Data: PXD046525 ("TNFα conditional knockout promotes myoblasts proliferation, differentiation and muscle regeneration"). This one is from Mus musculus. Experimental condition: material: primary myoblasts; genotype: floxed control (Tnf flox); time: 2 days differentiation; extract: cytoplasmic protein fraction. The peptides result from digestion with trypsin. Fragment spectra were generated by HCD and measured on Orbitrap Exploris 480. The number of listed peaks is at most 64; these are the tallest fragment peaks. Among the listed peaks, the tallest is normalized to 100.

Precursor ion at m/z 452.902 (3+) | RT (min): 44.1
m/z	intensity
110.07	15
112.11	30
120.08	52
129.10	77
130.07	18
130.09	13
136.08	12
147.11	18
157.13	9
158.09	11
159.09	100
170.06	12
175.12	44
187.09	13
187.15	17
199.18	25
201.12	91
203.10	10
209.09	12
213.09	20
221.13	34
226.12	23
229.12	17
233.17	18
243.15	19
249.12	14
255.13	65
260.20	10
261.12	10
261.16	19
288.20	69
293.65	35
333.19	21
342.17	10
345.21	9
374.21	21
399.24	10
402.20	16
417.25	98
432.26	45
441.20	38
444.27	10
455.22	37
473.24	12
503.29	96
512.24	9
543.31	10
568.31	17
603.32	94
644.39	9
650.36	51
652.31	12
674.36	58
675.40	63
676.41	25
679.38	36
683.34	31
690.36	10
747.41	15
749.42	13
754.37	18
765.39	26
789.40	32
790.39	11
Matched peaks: y1 +R 175.12 | y2 +L 288.20 | y3 +E 417.25 | y4 +W 603.32 | y5 +A 674.36 | y6 +D 789.40 | b2 +NK 243.15 | b4 +PD 455.22 | b5 +I 568.31 | b6 +D 683.34 | b6++ 342.17 | b7 +A 754.37 | y1-NH3 158.09 | y3-H2O 399.24 | y4-NH3++ 293.65 | b2-NH3 226.12 | int(PDID) 441.20 | int(PDIDA) 512.24 | immonium W 159.09
Candidates: {"NKPDIDAWELR": 0.98}
Modifications: none; Elemental formula: C60H93N17O19; Monoisotopic mass: 1355.6834 Da; Share of listed intensity explained: 40%; Cleavages seen: 8 of 10; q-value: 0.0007; Source protein: Cytochrome c oxidase subunit 5A, mitochondrial (Cox5a, P12787); Precursor neutral mass: 1355.684 Da; Specificity: one end was not made by the enzyme; Stretches of unproven order: N1-K2, P3-D4